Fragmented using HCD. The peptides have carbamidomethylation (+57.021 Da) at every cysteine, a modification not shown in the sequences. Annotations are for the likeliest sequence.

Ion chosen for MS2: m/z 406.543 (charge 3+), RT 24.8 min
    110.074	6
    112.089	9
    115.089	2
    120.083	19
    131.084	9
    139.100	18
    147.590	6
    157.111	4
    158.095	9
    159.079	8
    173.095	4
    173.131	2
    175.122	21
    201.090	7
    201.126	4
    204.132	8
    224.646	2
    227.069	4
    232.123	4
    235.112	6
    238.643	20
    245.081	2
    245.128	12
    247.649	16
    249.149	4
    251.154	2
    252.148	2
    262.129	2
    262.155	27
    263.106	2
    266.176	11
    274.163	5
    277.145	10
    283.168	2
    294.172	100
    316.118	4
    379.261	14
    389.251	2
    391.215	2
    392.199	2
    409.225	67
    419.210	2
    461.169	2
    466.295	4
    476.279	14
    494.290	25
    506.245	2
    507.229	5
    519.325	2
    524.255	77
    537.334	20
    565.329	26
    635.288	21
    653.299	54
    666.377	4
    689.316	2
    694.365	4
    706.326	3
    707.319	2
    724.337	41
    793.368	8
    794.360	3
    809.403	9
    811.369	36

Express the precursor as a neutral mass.
A neutral mass of 1216.607 Da follows from (m/z − 1.00728) × 3.

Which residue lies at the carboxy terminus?
Arginine [R].

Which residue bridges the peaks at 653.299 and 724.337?
The gap amounts to 71.038; the matching residue is alanine (A) at residue mass 71.037.

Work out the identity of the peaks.
175.122: y1
262.155: y2
409.225: y3
524.255: y4
653.299: y5
724.337: y6
811.369: y7
294.172: b2
147.590: b2²⁺
204.132: b3²⁺
494.290: b4
247.649: b4²⁺
565.329: b5
283.168: b5²⁺
809.403: b7
157.111: y1-H2O
158.095: y1-NH3
245.128: y2-NH3
391.215: y3-H2O
392.199: y3-NH3
506.245: y4-H2O
507.229: y4-NH3
635.288: y5-H2O
706.326: y6-H2O
277.145: b2-NH3
389.251: b3-H2O
476.279: b4-H2O
238.643: b4-H2O²⁺
274.163: b5-H2O²⁺
266.176: a2
379.261: a3
466.295: a4
537.334: a5
131.084: internal SA-CO
159.079: internal SA
173.095: internal AE-CO
173.131: internal LS-CO
201.090: internal AE
201.126: internal LS
227.069: internal ED-H2O
235.112: internal FS
245.081: internal ED
251.154: internal HL
263.106: internal DF
316.118: internal AED
110.074: imm. H
112.089: imm. R-NH3
120.083: imm. F

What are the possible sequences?
- RHLSAEDFSR 0.99

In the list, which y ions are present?
y1, y2, y3, y4, y5, y6 and y7.

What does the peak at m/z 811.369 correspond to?
It is y7 at m/z 811.369: the last 7 residues (SAEDFSR), charge 1+.